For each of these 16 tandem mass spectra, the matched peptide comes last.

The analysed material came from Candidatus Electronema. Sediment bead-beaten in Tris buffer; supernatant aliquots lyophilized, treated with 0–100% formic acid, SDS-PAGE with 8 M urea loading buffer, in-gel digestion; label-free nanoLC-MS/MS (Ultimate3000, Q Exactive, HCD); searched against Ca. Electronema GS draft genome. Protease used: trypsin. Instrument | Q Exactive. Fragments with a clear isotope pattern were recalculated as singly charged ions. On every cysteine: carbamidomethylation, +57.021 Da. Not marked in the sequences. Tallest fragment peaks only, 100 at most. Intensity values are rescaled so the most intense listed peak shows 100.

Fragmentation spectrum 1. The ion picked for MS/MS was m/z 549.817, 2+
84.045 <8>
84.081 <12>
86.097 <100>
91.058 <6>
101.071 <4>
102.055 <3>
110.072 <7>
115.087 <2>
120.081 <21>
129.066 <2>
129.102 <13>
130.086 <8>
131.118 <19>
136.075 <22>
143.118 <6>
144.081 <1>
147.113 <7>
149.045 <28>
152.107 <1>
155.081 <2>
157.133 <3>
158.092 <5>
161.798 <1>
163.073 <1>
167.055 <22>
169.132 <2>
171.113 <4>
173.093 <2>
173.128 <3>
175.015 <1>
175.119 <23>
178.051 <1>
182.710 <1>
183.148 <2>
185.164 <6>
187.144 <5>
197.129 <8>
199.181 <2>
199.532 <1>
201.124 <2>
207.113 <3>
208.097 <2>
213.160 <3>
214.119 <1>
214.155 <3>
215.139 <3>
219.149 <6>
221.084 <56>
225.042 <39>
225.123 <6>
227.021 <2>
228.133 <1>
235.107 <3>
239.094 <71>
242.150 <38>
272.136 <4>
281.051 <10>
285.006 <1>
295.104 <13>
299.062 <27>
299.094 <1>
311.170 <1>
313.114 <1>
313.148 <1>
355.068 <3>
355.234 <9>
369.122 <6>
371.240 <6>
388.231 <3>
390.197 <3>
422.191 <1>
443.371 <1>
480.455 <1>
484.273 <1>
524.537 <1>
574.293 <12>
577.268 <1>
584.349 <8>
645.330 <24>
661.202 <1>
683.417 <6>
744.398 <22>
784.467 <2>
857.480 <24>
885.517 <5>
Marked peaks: 84.045: E-H2O immonium; 86.097: L/I immonium; 101.071: Q immonium; 102.055: E immonium; 158.092: y1-NH3; 175.119: y1; 214.155: a2; 225.123: b2-NH3; 228.133: internal VAG; 242.150: b2; 272.136: y2-NH3; 355.234: b3; 388.231: y3; 484.273: y9-H2O²⁺; 574.293: y5; 645.330: y6; 744.398: y7; 857.480: y8
Candidates:
  LQLVAGEVNR | 99%
Mods: none; Formula: C47H83N15O15; Calculated mass: 1097.6193 Da

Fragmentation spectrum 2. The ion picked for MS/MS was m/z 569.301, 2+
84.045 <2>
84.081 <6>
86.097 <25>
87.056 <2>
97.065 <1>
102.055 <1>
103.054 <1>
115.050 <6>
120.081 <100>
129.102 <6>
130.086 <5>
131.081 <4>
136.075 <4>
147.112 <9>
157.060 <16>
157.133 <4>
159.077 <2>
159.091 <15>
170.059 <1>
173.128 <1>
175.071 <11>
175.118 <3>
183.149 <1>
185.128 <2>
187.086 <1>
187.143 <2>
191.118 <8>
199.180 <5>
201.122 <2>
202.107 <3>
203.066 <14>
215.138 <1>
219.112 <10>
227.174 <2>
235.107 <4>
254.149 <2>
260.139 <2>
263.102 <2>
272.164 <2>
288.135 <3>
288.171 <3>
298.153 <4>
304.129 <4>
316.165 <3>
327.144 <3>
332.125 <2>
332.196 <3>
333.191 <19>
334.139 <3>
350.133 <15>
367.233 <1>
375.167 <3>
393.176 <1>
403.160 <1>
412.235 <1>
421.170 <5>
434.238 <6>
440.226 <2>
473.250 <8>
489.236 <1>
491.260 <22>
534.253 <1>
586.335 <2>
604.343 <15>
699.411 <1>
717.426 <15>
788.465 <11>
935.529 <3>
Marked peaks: 84.081: K-NH3 immonium; 86.097: L/I immonium; 120.081: F immonium; 129.102: y1-H2O; 130.086: y1-NH3; 131.081: internal GT-CO; 147.112: y1; 157.133: internal AL-CO; 159.077: internal GT; 159.091: W immonium; 175.071: a2; 185.128: internal AL; 191.118: internal FA-CO; 199.180: internal LI-CO; 203.066: b2; 219.112: internal FA; 227.174: internal LI; 235.107: internal DF-CO; 260.139: internal TW-CO; 263.102: internal DF; 288.135: internal TW; 316.165: y2-NH3; 332.125: b3-H2O; 332.196: internal FAL; 333.191: y2; 334.139: internal DFA; 350.133: b3; 393.176: a4; 403.160: b4-H2O; 421.170: b4; 434.238: y3; 473.250: y4-H2O; 491.260: y4; 534.253: b5; 586.335: y5-H2O; 604.343: y5; 699.411: y6-H2O; 717.426: y6; 788.465: y7; 935.529: y8
Candidates:
  SDFALIGTWK | 99%
Mods: none; Formula: C54H80N12O15; Calculated mass: 1136.5866 Da

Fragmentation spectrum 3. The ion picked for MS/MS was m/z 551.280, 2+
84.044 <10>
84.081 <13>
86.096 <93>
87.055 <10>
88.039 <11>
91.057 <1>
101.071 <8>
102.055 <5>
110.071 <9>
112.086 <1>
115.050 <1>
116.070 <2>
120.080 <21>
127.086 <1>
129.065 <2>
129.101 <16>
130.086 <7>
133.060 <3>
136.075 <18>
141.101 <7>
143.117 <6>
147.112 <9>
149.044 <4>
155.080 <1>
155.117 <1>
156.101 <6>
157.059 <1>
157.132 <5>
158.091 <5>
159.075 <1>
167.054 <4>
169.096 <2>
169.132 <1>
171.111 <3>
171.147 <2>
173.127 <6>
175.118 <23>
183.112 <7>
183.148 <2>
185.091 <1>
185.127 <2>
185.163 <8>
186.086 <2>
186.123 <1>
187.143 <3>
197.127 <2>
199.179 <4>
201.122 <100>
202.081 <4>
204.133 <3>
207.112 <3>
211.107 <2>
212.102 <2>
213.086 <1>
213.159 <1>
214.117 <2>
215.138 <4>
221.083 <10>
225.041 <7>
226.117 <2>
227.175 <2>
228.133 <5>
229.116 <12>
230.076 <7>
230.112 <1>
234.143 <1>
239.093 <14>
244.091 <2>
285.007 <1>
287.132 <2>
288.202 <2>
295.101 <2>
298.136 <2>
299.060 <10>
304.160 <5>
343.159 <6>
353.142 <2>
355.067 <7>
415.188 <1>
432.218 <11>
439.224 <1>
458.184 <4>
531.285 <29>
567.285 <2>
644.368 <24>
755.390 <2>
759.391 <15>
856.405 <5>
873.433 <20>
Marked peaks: 84.044: E-H2O immonium; 86.096: L/I immonium; 87.055: N immonium; 88.039: a1; 101.071: Q immonium; 102.055: E immonium; 112.086: R-NH3 immonium; 158.091: y1-NH3; 175.118: y1; 185.163: internal IV-CO; 201.122: a2; 202.081: internal ND-CO; 211.107: b2-H2O; 213.159: internal IV; 228.133: internal IN; 229.116: b2; 230.076: internal ND; 287.132: y2-NH3; 304.160: y2; 343.159: b3; 415.188: y3-NH3; 432.218: y3; 458.184: b4; 531.285: y4; 644.368: y5; 759.391: y6; 856.405: y7-NH3; 873.433: y7
Candidates:
  DINDIVQER | 99%
Mods: none; Formula: C45H76N14O18; Calculated mass: 1100.5462 Da

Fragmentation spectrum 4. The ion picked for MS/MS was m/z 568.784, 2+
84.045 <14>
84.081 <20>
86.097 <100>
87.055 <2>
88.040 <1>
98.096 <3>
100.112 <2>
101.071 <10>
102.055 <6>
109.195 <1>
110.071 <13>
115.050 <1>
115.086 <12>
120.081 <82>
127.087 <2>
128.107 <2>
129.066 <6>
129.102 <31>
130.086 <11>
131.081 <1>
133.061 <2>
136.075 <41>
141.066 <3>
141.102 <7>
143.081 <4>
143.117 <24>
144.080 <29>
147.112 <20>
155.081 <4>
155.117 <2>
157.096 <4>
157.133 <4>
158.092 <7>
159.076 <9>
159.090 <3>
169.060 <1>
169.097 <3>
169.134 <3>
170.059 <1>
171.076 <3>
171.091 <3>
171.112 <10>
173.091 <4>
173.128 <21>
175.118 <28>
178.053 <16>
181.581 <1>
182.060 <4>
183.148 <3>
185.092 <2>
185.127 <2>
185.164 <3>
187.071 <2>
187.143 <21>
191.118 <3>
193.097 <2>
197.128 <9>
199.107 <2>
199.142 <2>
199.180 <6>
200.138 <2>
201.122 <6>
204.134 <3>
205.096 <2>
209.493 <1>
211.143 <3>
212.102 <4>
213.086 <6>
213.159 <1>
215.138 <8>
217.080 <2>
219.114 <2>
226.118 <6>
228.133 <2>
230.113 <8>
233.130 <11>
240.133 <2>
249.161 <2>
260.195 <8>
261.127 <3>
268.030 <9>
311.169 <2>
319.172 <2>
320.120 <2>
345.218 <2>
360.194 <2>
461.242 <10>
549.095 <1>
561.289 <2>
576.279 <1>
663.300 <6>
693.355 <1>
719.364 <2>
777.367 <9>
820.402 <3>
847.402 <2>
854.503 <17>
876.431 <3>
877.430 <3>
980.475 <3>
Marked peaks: 84.045: E-H2O immonium; 86.097: L/I immonium; 102.055: E immonium; 158.092: y1-NH3; 175.118: y1; 197.128: b2-CH4SO; 233.130: a2; 261.127: b2; 319.172: y3; 360.194: b3; 561.289: y5; 576.279: b5; 777.367: y7; 876.431: y8; 877.430: y8 iso1
Candidates:
  M[+15.9949]LVSELEGSR | 90%
Mods: oxidation on M1; Formula: C46H81N13O18S; Calculated mass: 1135.5543 Da

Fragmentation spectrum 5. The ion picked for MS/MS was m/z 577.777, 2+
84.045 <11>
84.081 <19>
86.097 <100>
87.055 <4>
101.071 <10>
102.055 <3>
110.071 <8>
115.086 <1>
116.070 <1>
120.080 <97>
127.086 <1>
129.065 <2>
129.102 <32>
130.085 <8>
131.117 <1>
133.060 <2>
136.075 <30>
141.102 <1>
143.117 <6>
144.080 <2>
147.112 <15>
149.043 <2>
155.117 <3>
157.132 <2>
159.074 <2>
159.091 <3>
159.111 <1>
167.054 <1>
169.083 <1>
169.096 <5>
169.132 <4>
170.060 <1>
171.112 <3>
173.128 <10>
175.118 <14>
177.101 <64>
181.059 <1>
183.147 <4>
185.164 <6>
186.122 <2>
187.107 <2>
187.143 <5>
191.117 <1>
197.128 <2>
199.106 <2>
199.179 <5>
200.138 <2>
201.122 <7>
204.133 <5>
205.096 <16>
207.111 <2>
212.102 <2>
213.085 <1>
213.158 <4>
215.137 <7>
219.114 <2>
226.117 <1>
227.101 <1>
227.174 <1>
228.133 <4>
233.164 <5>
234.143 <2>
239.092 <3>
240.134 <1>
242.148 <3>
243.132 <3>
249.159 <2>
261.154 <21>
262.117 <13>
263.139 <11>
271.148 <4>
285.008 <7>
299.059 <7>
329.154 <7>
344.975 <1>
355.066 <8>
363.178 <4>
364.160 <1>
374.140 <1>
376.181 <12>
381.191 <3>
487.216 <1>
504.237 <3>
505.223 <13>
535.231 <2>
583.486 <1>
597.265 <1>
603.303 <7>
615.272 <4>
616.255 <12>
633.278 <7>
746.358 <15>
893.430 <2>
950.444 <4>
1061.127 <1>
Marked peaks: 84.045: E-H2O immonium; 84.081: K-NH3 immonium; 86.097: L/I immonium; 101.071: Q immonium; 102.055: E immonium; 120.080: F immonium; 129.102: y1-H2O; 130.085: y1-NH3; 147.112: y1; 177.101: a2; 186.122: y2-H2O; 187.107: y2-NH3; 204.133: y2; 205.096: b2; 242.148: internal IQ; 261.154: y3; 262.117: b3; 376.181: y4; 487.216: y5-H2O; 505.223: y5; 615.272: y6-H2O; 616.255: y6-NH3; 633.278: y6; 746.358: y7; 893.430: y8; 950.444: y9
Candidates:
  GFGFIQEDGGK | 99%
Mods: none; Formula: C52H75N13O17; Calculated mass: 1153.5404 Da

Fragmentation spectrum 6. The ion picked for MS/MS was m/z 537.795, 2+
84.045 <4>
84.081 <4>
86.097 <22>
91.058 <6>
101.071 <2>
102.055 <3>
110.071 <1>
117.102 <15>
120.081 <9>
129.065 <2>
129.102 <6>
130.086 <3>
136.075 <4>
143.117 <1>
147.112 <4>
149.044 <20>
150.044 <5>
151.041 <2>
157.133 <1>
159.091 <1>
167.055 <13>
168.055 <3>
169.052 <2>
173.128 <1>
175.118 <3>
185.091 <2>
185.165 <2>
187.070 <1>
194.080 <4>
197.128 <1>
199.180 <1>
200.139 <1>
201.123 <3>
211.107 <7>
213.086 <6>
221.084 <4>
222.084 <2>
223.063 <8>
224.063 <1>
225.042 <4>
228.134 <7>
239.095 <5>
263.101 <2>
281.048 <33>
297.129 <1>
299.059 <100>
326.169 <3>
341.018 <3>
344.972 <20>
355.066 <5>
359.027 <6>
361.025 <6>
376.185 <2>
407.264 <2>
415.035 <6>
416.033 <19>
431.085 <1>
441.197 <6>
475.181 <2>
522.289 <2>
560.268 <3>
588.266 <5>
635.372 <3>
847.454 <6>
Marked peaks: 84.045: Q-NH3 immonium; 84.081: K-NH3 immonium; 86.097: L/I immonium; 101.071: Q immonium; 120.081: F immonium; 129.102: y1-H2O; 130.086: y1-NH3; 147.112: y1; 200.139: a2; 211.107: b2-NH3; 228.134: b2; 407.264: y3; 522.289: y4; 635.372: y5; 847.454: y7
Candidates:
  VQPDIDFIK | 99%
Mods: none; Formula: C50H79N11O15; Calculated mass: 1073.5757 Da

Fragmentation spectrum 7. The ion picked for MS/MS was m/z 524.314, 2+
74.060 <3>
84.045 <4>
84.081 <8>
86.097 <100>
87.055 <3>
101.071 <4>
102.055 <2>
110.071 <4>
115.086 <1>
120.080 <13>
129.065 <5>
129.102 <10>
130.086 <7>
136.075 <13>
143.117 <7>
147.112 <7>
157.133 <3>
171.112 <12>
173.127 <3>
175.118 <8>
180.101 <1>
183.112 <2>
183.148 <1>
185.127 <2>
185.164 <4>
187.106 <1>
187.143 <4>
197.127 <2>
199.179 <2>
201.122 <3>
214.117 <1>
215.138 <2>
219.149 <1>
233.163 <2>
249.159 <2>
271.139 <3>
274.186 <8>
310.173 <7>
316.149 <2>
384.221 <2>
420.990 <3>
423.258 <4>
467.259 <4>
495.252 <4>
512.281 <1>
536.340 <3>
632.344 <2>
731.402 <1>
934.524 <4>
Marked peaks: 84.045: Q-NH3 immonium; 84.081: K-NH3 immonium; 86.097: L/I immonium; 101.071: Q immonium; 129.102: y1-H2O; 130.086: y1-NH3; 136.075: Y immonium; 147.112: y1; 384.221: b4; 423.258: y3; 495.252: b5-NH3; 512.281: b5; 536.340: y4
Candidates:
  SPKAQLYIK | 95%
Mods: none; Formula: C49H82N12O13; Calculated mass: 1046.6124 Da

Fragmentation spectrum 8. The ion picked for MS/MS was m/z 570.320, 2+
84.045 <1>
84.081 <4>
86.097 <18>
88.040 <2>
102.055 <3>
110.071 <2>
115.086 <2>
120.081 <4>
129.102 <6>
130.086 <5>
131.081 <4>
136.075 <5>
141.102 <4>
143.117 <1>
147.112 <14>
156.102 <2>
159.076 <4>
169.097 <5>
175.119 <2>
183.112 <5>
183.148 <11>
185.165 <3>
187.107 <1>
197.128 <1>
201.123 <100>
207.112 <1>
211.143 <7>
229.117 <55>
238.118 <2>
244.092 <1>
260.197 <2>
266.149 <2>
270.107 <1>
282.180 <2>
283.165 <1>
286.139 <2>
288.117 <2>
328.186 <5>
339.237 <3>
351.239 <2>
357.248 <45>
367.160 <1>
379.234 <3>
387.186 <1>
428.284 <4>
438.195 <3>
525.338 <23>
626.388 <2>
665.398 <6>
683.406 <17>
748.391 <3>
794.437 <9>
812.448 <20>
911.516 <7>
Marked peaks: 84.045: E-H2O immonium; 84.081: K-NH3 immonium; 86.097: L/I immonium; 88.040: a1; 102.055: E immonium; 129.102: y1-H2O; 130.086: y1-NH3; 131.081: internal GT-CO; 141.102: internal PA-CO; 147.112: y1; 159.076: internal GT; 169.097: internal PA; 183.148: internal PI-CO; 201.123: a2; 211.143: internal PI; 229.117: b2; 260.197: y2; 266.149: internal PAP; 270.107: internal EGT-H2O; 282.180: internal API; 286.139: internal VEG; 288.117: internal EGT; 328.186: b3; 339.237: y3-H2O; 357.248: y3; 379.234: internal PAPI; 387.186: internal VEGT; 428.284: y4; 525.338: y5; 626.388: y6; 665.398: y7-H2O; 683.406: y7; 794.437: y8-H2O; 812.448: y8; 911.516: y9
Candidates:
  DLVEGTPAPIK | 99%
Mods: none; Formula: C51H86N12O17; Calculated mass: 1138.6234 Da

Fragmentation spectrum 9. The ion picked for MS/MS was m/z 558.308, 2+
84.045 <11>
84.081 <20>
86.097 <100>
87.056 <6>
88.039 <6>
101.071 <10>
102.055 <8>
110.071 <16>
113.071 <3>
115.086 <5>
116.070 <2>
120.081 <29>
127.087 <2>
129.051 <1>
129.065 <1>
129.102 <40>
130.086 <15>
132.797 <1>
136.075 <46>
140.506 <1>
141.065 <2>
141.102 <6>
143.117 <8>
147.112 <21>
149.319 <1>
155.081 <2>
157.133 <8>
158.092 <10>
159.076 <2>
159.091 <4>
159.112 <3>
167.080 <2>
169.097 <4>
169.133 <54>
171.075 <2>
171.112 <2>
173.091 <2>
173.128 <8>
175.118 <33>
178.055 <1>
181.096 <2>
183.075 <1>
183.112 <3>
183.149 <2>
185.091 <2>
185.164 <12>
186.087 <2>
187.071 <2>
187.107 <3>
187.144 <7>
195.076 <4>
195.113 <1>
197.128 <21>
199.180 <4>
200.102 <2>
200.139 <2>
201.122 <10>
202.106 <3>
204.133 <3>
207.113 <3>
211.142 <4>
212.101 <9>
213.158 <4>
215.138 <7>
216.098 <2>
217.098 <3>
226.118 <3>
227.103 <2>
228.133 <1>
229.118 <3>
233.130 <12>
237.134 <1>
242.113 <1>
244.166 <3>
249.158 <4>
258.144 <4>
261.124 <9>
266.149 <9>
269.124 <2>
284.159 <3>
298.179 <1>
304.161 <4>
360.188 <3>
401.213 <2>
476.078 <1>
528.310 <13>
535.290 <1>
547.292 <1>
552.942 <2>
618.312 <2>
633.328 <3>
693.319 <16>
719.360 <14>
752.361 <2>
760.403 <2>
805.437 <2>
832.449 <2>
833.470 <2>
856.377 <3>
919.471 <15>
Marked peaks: 84.045: E-H2O immonium; 86.097: L/I immonium; 102.055: E immonium; 158.092: y1-NH3; 169.133: a2; 175.118: y1; 197.128: b2; 258.144: internal ASV; 266.149: b3-H2O; 284.159: b3; 304.161: y2; 360.188: y7²⁺; 547.292: y5; 618.312: y6; 719.360: y7; 832.449: y8; 919.471: y9
Candidates:
  PVSITASVGER | 98%
Mods: none; Formula: C47H82N14O17; Calculated mass: 1114.5982 Da

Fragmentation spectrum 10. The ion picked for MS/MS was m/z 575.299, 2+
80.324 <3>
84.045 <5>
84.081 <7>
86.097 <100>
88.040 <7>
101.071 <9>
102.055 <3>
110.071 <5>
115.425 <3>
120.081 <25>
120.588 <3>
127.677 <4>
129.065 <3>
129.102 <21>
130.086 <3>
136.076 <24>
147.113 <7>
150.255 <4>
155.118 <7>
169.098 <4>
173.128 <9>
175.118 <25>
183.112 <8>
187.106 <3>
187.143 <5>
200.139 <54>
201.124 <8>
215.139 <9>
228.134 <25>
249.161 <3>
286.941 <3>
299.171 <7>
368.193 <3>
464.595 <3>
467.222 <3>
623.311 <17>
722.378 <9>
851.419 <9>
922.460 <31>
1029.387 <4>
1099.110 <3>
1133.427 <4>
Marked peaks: 84.045: E-H2O immonium; 86.097: L/I immonium; 102.055: E immonium; 136.076: Y immonium; 175.118: y1; 200.139: a2; 228.134: b2; 299.171: b3; 467.222: y3; 623.311: y5; 722.378: y6; 851.419: y7; 922.460: y8
Candidates:
  NLAEVGVYER | 99%
Mods: none; Formula: C50H80N14O17; Calculated mass: 1148.5826 Da

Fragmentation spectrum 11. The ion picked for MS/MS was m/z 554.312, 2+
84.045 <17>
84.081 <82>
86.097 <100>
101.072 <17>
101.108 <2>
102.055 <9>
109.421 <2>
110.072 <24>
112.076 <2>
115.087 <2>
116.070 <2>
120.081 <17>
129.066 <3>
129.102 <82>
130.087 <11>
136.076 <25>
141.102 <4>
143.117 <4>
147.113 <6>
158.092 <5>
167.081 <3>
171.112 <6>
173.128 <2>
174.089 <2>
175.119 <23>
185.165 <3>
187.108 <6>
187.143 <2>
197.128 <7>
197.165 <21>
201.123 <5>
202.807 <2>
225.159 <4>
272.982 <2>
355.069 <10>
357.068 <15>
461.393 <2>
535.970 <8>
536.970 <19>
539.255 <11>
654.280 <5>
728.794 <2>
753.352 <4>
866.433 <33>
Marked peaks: 84.081: K-NH3 immonium; 86.097: L/I immonium; 101.108: a1; 136.076: Y immonium; 158.092: y1-NH3; 175.119: y1; 225.159: b2-NH3; 539.255: y5; 654.280: y6; 753.352: y7; 866.433: y8
Candidates:
  KIIVDSYGGR | 99%
Mods: none; Formula: C49H82N14O15; Calculated mass: 1106.6084 Da

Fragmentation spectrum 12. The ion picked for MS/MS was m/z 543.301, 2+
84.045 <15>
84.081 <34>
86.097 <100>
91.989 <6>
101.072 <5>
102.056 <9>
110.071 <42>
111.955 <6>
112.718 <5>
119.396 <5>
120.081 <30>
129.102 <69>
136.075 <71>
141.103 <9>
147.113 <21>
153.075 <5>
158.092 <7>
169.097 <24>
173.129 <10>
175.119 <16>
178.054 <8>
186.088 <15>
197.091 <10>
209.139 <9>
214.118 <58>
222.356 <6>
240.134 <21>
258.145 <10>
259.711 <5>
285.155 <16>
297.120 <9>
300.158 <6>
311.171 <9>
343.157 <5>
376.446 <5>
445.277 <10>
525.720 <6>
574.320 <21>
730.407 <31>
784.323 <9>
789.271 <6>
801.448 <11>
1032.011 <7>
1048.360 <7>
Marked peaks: 84.045: E-H2O immonium; 84.081: K-NH3 immonium; 86.097: L/I immonium; 101.072: Q immonium; 102.056: E immonium; 129.102: y1-H2O; 147.113: y1; 197.091: b2-NH3; 214.118: b2; 258.145: y2-NH3; 285.155: b3; 300.158: internal EGI; 445.277: y4; 574.320: y5; 730.407: y7; 801.448: y8
Candidates:
  VNAAGVEGIQK | 99%
Mods: none; Formula: C46H80N14O16; Calculated mass: 1084.5877 Da

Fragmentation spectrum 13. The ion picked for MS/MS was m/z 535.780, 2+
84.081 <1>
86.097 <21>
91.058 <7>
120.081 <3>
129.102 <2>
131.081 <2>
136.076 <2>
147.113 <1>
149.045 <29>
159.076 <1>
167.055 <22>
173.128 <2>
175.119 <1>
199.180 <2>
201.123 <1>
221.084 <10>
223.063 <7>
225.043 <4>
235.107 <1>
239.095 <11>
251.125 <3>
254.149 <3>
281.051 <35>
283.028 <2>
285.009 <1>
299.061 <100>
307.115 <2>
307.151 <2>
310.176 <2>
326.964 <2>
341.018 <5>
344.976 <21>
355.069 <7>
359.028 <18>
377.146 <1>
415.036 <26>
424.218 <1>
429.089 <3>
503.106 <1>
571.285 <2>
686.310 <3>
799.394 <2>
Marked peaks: 84.081: K-NH3 immonium; 86.097: L/I immonium; 120.081: F immonium; 129.102: y1-H2O; 131.081: a2; 136.076: Y immonium; 147.113: y1; 159.076: b2; 254.149: b3-H2O; 310.176: y2; 424.218: y3; 571.285: y4; 686.310: y5; 799.394: y6
Candidates:
  ASLIDFNYK | 90%
Mods: none; Formula: C50H75N11O15; Calculated mass: 1069.5444 Da

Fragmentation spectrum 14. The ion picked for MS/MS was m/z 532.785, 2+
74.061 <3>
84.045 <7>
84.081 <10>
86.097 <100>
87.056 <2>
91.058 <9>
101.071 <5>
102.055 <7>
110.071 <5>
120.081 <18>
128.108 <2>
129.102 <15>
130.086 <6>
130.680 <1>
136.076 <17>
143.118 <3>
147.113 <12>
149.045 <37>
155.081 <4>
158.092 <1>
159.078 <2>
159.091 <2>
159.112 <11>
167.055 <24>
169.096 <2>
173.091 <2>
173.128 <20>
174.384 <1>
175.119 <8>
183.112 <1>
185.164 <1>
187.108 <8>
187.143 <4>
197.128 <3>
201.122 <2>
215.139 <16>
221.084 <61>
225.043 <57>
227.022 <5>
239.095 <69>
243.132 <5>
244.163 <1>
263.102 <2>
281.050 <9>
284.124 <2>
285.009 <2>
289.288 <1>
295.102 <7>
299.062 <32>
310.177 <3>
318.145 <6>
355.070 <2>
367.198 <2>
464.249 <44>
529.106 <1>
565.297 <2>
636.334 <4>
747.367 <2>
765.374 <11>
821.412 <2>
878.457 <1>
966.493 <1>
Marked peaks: 74.061: T immonium; 84.045: E-H2O immonium; 84.081: K-NH3 immonium; 86.097: L/I immonium; 102.055: E immonium; 129.102: y1-H2O; 130.086: y1-NH3; 136.076: Y immonium; 147.113: y1; 159.112: a2; 169.096: b2-H2O; 187.108: b2; 310.177: y2; 318.145: internal PGY; 367.198: y3; 464.249: y4; 565.297: y5; 636.334: y6; 747.367: y7-H2O; 765.374: y7; 878.457: y8
Candidates:
  VSIEATPGYK | 99%
Mods: none; Formula: C48H77N11O16; Calculated mass: 1063.5550 Da

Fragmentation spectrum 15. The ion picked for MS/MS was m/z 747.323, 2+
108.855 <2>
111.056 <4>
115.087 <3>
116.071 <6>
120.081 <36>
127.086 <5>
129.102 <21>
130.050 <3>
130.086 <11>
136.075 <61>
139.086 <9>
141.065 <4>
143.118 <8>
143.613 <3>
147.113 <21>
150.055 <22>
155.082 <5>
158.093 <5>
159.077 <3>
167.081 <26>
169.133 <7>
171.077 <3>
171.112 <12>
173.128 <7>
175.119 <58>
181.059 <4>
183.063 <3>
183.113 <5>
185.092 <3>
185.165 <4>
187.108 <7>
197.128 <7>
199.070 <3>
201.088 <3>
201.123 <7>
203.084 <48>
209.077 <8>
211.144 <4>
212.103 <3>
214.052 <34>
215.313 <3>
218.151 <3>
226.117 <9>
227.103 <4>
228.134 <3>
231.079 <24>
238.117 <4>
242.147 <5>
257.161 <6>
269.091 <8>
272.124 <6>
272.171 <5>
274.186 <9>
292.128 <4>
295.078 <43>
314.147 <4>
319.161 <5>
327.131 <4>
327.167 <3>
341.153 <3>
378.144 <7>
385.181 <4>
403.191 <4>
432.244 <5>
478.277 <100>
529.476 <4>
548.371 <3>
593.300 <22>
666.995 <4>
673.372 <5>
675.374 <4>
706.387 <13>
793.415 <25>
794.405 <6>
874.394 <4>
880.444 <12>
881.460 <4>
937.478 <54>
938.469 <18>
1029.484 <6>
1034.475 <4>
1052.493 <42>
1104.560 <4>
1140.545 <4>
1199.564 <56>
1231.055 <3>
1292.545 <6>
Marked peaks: 120.081: F immonium; 158.093: y1-NH3; 173.128: internal SI-CO; 175.119: y1; 183.113: internal SI-H2O; 201.123: internal SI; 231.079: b2-CH4SO; 257.161: y2-NH3; 274.186: y2; 295.078: b2; 378.144: b3-CH4SO; 478.277: y4; 593.300: y5; 706.387: y6; 793.415: y7; 880.444: y8; 937.478: y9; 1034.475: y10-H2O; 1052.493: y10; 1199.564: y11
Candidates:
  M[+15.9949]M[+15.9949]FDGSSIDGFVR | 99%
Mods: oxidation on M1 and oxidation on M2; Formula: C63H96N16O22S2; Calculated mass: 1492.6327 Da

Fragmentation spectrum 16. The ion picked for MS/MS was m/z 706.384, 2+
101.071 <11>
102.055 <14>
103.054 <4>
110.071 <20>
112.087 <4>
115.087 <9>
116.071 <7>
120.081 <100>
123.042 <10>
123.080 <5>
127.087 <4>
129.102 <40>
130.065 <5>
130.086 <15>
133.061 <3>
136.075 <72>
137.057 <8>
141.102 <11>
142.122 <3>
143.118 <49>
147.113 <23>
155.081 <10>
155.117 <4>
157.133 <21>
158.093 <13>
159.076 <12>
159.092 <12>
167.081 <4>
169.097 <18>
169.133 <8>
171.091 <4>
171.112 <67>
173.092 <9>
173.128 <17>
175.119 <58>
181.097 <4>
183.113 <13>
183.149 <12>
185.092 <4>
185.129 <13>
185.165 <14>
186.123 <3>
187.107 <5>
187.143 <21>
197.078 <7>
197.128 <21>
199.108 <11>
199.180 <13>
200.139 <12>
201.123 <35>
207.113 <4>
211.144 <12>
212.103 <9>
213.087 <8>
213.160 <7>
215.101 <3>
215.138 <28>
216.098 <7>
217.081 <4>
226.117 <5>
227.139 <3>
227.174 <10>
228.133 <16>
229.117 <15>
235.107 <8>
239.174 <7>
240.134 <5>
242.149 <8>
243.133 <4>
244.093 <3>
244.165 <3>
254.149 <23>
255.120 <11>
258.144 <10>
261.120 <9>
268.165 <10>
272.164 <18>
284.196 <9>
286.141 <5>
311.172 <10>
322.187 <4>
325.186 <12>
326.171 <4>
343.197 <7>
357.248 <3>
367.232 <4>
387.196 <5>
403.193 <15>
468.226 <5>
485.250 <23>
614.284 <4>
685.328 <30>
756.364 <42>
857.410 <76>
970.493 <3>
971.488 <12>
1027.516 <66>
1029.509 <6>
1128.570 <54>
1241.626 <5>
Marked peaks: 102.055: E immonium; 112.087: R-NH3 immonium; 120.081: F immonium; 136.075: Y immonium; 143.118: a2; 155.081: internal TA-H2O; 157.133: internal AL-CO; 158.093: y1-NH3; 159.076: internal TG; 171.112: b2; 173.092: internal TA; 175.119: y1; 185.129: internal AL; 187.143: internal LT-CO; 197.128: internal LT-H2O; 215.138: internal LT; 284.196: b3; 322.187: y2; 343.197: internal ALTG; 367.232: b4-H2O; 468.226: y3-NH3; 485.250: y3; 614.284: y4; 685.328: y5; 756.364: y6; 857.410: y7; 970.493: y8; 1027.516: y9; 1128.570: y10
Candidates:
  VALTGLTAAEYFR | 99%
Mods: none; Formula: C65H102N16O19; Calculated mass: 1410.7507 Da